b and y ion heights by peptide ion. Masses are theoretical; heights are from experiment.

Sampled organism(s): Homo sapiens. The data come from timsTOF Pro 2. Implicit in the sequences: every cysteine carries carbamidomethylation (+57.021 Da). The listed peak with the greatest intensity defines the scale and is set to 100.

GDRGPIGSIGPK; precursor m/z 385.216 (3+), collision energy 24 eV
242.119 96 b5^2
244.166 78 y2
301.187 78 y3
329.157 87 b3
386.178 58 b4
414.271 65 y4
491.296 31 y10^2
501.303 11 y5
558.325 45 y6
596.315 52 b6
653.337 26 b7
671.409 100 y7

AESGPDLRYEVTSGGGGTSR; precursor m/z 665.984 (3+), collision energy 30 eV
288.119 64 b3
339.662 70 y8^2
390.186 16 y9^2
420.220 28 y4
477.242 43 y5
534.263 32 y6
559.759 45 b10^2
591.284 51 y7
609.293 62 b11^2
659.817 87 b12^2
678.317 100 y8
703.333 65 b13^2
720.365 48 y14^2
731.844 46 b14^2
777.879 40 y15^2
779.364 64 y9
826.405 39 b8
854.916 51 y17^2
878.433 29 y10
898.432 31 y18^2
1007.475 59 y11
1118.511 32 b10
1170.539 38 y12
1217.580 45 b11
1318.627 7 b12
1405.659 87 b13

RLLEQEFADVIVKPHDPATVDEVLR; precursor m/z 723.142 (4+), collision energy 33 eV
383.277 66 b3
387.271 21 y3
416.232 55 y7^2
458.748 45 b7^2
494.267 69 b8^2
500.277 100 y9^2
512.319 84 b4
516.314 40 y4
601.314 8 b10^2
631.341 57 y5
640.378 57 b5
674.846 46 y12^2
707.390 47 b12^2
730.409 81 y6
738.894 36 y13^2
769.420 88 b6
771.438 52 b13^2
788.428 51 y14^2
831.457 47 y7
844.970 46 y15^2
894.504 71 y16^2
902.494 57 y8
916.489 46 b7
946.007 90 b16^2
952.018 50 y17^2
987.526 21 b8
987.536 25 y18^2
999.547 32 y9
1030.052 60 b18^2
1061.071 36 y19^2
1102.553 21 b9
1114.574 33 y10
1125.592 21 y20^2
1201.621 36 b10
1314.705 42 b11
1348.686 16 y12

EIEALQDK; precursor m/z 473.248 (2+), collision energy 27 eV
243.134 31 b2
372.177 37 b3
390.198 49 y3
503.282 100 y4
556.298 15 b5
574.320 47 y5
703.362 94 y6
816.446 60 y7

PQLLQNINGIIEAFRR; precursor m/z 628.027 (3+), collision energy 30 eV
339.203 86 b3
452.287 100 b4
538.304 46 y9^2
549.326 41 y4
580.345 44 b5
594.846 68 y10^2
651.867 54 y11^2
694.388 27 b6
715.897 53 y12^2
772.439 47 y13^2
791.452 48 y6
807.472 8 b7
828.981 97 y14^2
854.481 44 b15^2
893.010 42 y15^2
961.558 38 y8
1075.601 18 y9
1333.747 17 b12

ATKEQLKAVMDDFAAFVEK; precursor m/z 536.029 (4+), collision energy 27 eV
276.155 56 y2
375.224 58 y3
485.290 58 b9^2
522.292 23 y4
558.288 34 b5
593.329 100 y5
608.324 70 b11^2
664.366 50 y6
665.837 56 b12^2
671.372 80 b6
739.371 68 b13^2
810.409 62 b15^2
870.504 38 b8
969.573 38 b9

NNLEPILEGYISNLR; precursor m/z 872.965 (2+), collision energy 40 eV
229.093 92 b2
342.177 61 b3
402.246 58 y3
471.220 100 b4
489.278 75 y4
602.362 36 y5
681.357 29 b6
765.425 44 y6
794.441 20 b7
822.447 50 y7
923.483 26 b8
951.489 34 y8
1064.573 8 y9
1274.710 75 y11
1403.753 8 y12

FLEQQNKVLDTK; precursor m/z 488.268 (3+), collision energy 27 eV
261.160 45 b2
363.187 58 y3
390.202 20 b3
476.271 34 y4
518.261 66 b4
537.301 70 y9^2
575.340 43 y5
601.822 100 y10^2
646.320 25 b5
658.364 64 y11^2
703.435 41 y6
760.362 25 b6
817.478 52 y7
888.457 9 b7
945.536 38 y8
987.526 10 b8
1073.595 68 y9

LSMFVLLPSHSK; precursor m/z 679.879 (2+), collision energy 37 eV
371.204 14 y3
458.236 18 y4
479.232 9 b4
555.289 100 y5
578.301 26 b5
668.373 22 y6
781.457 42 y7
880.525 32 y8
1027.594 6 y9
1158.634 25 y10
1212.645 15 b11

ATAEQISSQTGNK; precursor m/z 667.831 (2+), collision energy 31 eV
373.172 56 b4
419.225 73 y4
501.230 54 b5
547.283 14 y5
614.314 58 b6
634.315 100 y6
701.346 74 b7
721.348 75 y7
788.378 35 b8
834.432 74 y8
962.490 35 y9
1017.485 29 b10
1091.533 85 y10
1162.570 58 y11

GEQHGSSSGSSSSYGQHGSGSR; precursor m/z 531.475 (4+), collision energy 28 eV
300.646 52 y6^2
319.172 26 y3
385.657 65 b8^2
393.186 36 y8^2
406.204 35 y4
463.226 43 y5
474.718 65 y9^2
509.210 24 b5
518.234 54 y10^2
561.750 50 y11^2
588.232 29 b13^2
596.242 46 b6
600.285 100 y6
605.266 35 y12^2
648.782 85 y13^2
677.293 32 y14^2
683.274 33 b7
728.343 28 y7
762.303 11 b16^2
764.325 29 y16^2
770.306 25 b8
785.365 58 y8
827.328 59 b9
914.360 28 b10
948.428 46 y9
1035.460 35 y10
1122.492 6 y11
1209.524 36 y12

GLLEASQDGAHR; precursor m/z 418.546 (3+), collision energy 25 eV
284.197 40 b3
385.681 36 y7^2
421.199 62 y8^2
440.236 42 y4
555.263 34 y5
683.322 49 y6
770.354 100 y7
841.391 44 y8

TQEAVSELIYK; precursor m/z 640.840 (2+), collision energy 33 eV
230.114 24 b2
310.176 33 y2
359.156 37 b3
423.260 22 y3
430.193 65 b4
529.262 15 b5
536.344 19 y4
616.294 29 b6
665.387 19 y5
745.336 23 b7
752.419 63 y6
851.487 73 y7
858.420 20 b8
922.524 58 y8
971.504 19 b9
1051.567 100 y9
1134.568 50 b10
1179.626 29 y10

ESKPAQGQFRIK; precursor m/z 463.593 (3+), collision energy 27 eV
260.197 18 y2
374.727 22 y6^2
416.298 19 y3
438.756 40 y7^2
442.230 24 b4
474.275 30 y8^2
513.267 18 b5
522.801 63 y9^2
563.366 100 y4
586.849 24 y10^2
621.833 11 b11^2
630.365 27 y11^2
641.325 22 b6
691.425 38 y5
698.347 14 b7
748.446 60 y6
876.505 22 y7
947.542 21 y8
1044.595 13 y9